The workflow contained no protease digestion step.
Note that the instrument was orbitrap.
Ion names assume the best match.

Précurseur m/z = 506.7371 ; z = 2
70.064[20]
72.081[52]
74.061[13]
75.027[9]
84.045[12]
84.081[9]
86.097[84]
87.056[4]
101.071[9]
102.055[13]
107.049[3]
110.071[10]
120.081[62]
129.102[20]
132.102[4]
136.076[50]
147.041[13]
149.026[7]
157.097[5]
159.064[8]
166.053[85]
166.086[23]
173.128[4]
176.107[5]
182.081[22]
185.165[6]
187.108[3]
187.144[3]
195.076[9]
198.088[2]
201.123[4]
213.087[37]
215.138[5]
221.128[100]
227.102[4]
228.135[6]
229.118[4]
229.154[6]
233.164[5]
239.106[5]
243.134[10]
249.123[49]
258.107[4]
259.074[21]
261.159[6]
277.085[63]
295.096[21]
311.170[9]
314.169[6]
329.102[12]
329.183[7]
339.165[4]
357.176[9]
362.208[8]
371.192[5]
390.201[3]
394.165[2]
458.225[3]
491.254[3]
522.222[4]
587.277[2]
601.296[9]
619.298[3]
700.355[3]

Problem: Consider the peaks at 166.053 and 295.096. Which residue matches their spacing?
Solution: The step is 129.043; glutamate (E) has residue mass 129.043 and matches it.

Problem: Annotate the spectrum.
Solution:
- 166.053: y1+ +M(ox)
- 295.096: y2+ +E
- 394.165: y3+ +V
- 522.222: y5+ +AG
- 249.123: b2+ +TF
- 362.208: b3+ +L
- 491.254: b4+ +E
- 277.085: y2-H2O+
- 458.225: y5-CH4SO+
- 700.355: y7-CH4SO+
- 601.296: b6-H2O+
- 74.061: a1+
- 221.128: a2+
- 129.102: int GV-CO
- 157.097: int GV
- 201.123: int VE-CO
- 215.138: int LE-CO
- 228.135: int AGV
- 229.118: int VE
- 233.164: int FL-CO
- 243.134: int LE
- 258.107: int EAG
- 261.159: int FL
- 314.169: int LEA
- 357.176: int EAGV
- 371.192: int LEAG
- 390.201: int FLE
- 72.081: immonium V
- 84.045: immonium E-H2O
- 86.097: immonium L/I
- 102.055: immonium E
- 120.081: immonium F

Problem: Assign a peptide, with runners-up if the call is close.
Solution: TFLEAGVEM(ox), 99%

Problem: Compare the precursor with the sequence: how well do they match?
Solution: We calculate m/z 506.7364, so the error is +1.3 ppm.

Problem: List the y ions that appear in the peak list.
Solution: y1, y2, y3 and y5.

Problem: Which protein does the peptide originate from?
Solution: Talin-1 (TLN1, Q9Y490), residues 1280 to 1288.